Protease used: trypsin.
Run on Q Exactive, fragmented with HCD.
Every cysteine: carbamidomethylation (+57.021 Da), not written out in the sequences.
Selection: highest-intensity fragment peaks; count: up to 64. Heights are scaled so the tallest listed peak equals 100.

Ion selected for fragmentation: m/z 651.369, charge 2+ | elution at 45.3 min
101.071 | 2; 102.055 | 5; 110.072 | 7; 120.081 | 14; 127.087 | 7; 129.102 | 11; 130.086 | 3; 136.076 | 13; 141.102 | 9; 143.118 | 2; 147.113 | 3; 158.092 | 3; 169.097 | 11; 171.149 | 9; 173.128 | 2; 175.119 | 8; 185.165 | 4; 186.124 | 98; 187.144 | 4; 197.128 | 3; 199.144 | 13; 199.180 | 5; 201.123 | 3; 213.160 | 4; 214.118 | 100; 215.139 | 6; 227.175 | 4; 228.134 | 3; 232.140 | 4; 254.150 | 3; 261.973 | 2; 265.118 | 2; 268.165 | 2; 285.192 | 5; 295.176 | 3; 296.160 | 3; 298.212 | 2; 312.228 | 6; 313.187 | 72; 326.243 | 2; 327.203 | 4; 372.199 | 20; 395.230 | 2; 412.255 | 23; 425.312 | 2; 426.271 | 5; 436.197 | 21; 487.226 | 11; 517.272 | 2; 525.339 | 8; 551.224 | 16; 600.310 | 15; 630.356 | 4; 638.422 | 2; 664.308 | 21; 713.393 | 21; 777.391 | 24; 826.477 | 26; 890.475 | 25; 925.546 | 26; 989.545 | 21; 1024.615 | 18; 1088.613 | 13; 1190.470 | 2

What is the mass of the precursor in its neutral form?
From (m/z − 1.00728) × 2 we get 1300.723 Da.

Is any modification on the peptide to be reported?
Yes, it bears oxidation on M10.

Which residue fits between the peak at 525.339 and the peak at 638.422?
The peaks are 113.083 apart, matching leucine or isoleucine (L/I) with residue mass 113.084.

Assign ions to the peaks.
175.119 y1, 232.140 y2, 436.197 y4, 551.224 y5, 664.308 y6, 777.391 y7, 890.475 y8, 989.545 y9, 1088.613 y10, 214.118 b2, 313.187 b3, 412.255 b4, 525.339 b5, 638.422 b6, 158.092 y1-NH3, 372.199 y4-CH4SO, 487.226 y5-CH4SO, 600.310 y6-CH4SO, 713.393 y7-CH4SO, 826.477 y8-CH4SO, 925.546 y9-CH4SO, 1024.615 y10-CH4SO, 295.176 b3-H2O, 296.160 b3-NH3, 395.230 b4-NH3, 186.124 a2, 285.192 a3, 171.149 int. VV-CO, 185.165 int. VI-CO, 199.144 int. VV, 199.180 int. IL-CO, 213.160 int. VI, 227.175 int. IL, 298.212 int. VVV, 312.228 int. VVI, 326.243 int. VIL, 425.312 int. VVIL

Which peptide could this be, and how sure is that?
NVVVILLDGM[+15.9949]GR (0.99)

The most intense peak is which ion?
m/z 214.118 represents b2, namely the first 2 residues (NV), charge 1+.

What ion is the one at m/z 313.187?
Assignment for m/z 313.187: b3, i.e. the first 3 residues (NVV), charge 1+.